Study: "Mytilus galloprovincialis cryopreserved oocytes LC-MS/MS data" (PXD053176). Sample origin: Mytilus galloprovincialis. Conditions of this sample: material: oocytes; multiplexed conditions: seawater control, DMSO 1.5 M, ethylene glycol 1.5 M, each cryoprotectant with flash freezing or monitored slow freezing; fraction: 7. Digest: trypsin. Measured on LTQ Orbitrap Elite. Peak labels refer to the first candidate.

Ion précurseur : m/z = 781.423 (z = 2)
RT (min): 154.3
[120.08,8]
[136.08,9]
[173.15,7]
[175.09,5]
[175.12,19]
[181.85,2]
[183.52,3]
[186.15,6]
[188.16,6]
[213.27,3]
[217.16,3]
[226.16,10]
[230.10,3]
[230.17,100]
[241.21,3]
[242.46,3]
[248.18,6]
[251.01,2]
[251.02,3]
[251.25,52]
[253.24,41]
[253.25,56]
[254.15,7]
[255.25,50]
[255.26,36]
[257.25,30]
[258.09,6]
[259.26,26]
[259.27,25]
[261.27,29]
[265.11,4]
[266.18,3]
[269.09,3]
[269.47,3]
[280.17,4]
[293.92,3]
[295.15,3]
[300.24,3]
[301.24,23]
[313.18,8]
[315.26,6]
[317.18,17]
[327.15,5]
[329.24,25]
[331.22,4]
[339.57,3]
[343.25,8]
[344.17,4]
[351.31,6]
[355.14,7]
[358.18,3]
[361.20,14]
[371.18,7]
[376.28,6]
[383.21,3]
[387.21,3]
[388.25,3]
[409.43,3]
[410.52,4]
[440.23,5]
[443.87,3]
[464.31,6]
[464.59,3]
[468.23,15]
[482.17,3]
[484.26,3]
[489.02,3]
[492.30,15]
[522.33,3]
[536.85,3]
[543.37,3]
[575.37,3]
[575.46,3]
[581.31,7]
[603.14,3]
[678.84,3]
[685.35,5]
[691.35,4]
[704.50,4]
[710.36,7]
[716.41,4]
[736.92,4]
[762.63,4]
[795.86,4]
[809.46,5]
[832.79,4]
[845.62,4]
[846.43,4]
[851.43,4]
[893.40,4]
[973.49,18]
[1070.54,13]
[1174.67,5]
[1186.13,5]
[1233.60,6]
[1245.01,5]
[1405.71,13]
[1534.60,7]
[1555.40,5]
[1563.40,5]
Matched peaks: imm. Y (136.08); y1 (175.12); tag ion (230.17); a1 (301.24); b1 (329.24); y2-NH3 (344.17); y2 (361.20); a2 (464.31); b2 (492.30); y5 (716.41); b5 (846.43); y7 (973.49); y8 (1070.54); y9 (1233.60)
Match: [TMT6plex]-VYPPC[Carbamidomethyl]LLEWR 99%
Modified residues: a TMT 6/10/11-plex tag on the N-terminus and carbamidomethylation on C5
Monoisotopic mass: 1560.8326 Da
Explained intensity: 27%
Backbone bonds with an ion: 6 of 9
Organism: Mytilus galloprovincialis
Observed mass: 1560.831 Da